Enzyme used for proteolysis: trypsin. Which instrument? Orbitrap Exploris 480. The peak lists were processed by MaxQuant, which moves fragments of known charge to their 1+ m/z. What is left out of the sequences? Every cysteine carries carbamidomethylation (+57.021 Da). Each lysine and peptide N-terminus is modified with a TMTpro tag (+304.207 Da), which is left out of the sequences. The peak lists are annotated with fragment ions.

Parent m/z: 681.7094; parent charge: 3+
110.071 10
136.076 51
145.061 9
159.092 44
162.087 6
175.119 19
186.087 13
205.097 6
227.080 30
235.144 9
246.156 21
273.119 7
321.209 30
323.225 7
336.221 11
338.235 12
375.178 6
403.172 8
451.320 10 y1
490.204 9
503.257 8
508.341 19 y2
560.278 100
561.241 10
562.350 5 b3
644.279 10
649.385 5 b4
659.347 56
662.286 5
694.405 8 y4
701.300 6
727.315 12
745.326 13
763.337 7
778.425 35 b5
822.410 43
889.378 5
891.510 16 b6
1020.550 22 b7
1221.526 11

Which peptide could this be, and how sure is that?
SGISELEVTEGEGK
Posterior probability: 99%

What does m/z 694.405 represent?
m/z 694.405 = y4; the last 4 residues (GEGK), charge 1+.

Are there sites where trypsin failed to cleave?
Count: 0.